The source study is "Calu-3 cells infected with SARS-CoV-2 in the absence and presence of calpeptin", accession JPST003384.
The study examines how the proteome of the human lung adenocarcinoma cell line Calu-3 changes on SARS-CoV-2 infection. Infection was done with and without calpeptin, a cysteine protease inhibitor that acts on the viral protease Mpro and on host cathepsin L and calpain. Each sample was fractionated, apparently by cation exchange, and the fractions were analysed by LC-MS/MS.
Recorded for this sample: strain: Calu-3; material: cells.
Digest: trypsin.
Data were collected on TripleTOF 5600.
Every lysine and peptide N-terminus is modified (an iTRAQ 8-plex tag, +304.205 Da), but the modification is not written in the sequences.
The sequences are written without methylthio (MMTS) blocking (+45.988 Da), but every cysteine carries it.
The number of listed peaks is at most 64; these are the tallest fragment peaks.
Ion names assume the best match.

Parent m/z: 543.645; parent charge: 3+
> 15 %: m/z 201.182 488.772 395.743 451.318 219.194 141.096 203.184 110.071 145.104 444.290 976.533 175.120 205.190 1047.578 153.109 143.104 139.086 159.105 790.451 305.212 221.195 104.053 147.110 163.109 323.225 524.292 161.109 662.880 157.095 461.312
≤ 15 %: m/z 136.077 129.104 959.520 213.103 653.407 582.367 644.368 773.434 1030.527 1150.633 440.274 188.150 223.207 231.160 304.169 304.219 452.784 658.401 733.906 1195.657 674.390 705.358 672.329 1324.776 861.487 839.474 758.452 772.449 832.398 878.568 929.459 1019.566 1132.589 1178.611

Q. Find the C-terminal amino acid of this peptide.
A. Lysine, K.

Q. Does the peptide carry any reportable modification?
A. None to report.

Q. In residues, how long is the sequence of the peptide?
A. 9 amino acid residues.

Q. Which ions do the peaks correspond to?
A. {"104.053": "Imm-M", "231.160": "b(1) 2+", "305.212": "whole tag", "395.743": "b(4) 2+", "451.318": "y(1)", "461.312": "b(1)", "488.772": "b(6) 2+", "524.292": "b(7) 2+", "582.367": "y(2)", "653.407": "y(3)", "772.449": "b(4)-H2O", "773.434": "b(4)-NH3", "839.474": "y(5)", "959.520": "b(6)-NH3", "976.533": "b(6)", "1030.527": "b(7)-NH3", "1047.578": "b(7)", "1178.611": "b(8)"}

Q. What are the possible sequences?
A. RLTDADAMK [high, 95%]

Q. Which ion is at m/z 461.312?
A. What appears at m/z 461.312 is b(1), namely the first residue (R), charge 1+.

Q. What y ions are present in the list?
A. y1, y2, y3 and y5.

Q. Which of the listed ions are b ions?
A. b1, b4, b6, b7 and b8.

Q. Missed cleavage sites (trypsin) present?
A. Cleavage did not occur after R1; the total is 1.